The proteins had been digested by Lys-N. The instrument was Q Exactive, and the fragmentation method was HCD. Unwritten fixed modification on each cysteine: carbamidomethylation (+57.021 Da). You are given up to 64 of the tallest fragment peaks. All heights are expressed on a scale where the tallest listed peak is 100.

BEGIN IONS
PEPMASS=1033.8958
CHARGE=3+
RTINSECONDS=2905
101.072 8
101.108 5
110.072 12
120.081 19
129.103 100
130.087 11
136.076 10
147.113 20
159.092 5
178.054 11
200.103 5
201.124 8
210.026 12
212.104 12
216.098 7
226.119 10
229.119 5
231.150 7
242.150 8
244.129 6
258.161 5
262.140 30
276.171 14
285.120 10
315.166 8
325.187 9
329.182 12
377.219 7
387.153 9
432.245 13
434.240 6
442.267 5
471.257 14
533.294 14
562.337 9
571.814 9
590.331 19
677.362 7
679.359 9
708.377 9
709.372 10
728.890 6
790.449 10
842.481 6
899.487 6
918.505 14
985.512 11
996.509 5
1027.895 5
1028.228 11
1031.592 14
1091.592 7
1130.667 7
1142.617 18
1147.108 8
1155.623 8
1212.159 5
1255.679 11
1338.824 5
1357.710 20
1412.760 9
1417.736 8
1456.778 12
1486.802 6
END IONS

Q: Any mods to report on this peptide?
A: The answer is no.

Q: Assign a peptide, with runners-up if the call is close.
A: KFTGGVSIQIVGDDLLVTNPERVQTGIDK [99%]

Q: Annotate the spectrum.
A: 147.113 = y1 | 262.140 = y2 | 432.245 = y4 | 533.294 = y5 | 1142.617 = y10 | 571.814 = y10²⁺ | 1357.710 = y12 | 679.359 = y12²⁺ | 1456.778 = y13 | 728.890 = y13²⁺ | 899.487 = y16²⁺ | 985.512 = y18²⁺ | 1091.592 = y20²⁺ | 1155.623 = y21²⁺ | 1212.159 = y22²⁺ | 1255.679 = y23²⁺ | 1412.760 = y27²⁺ | 276.171 = b2 | 377.219 = b3 | 434.240 = b4 | 590.331 = b6 | 677.362 = b7 | 790.449 = b8 | 918.505 = b9 | 1031.592 = b10 | 1130.667 = b11 | 1417.736 = b14 | 709.372 = b14²⁺ | 129.103 = y1-H2O | 130.087 = y1-NH3 | 244.129 = y2-H2O | 1147.108 = y21-NH3²⁺ | 258.161 = b2-H2O | 101.108 = a1 | 562.337 = a6 | 1027.895 = precursor-H2O³⁺ | 1028.228 = precursor-NH3³⁺ | 201.124 = internal-SI | 212.104 = internal-NP | 216.098 = internal-TN | 229.119 = internal-DL | 242.150 = internal-IQ | 315.166 = internal-VTN | 329.182 = internal-SIQ | 387.153 = internal-VGDD | 442.267 = internal-SIQI | 101.072 = immonium Q | 120.081 = immonium F

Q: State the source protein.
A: Enolase (A0A1I8GJC7), residues 306 to 334 (shared; other genes: 2).

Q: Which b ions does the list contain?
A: b2, b3, b4, b6, b7, b8, b9, b10, b11 and b14.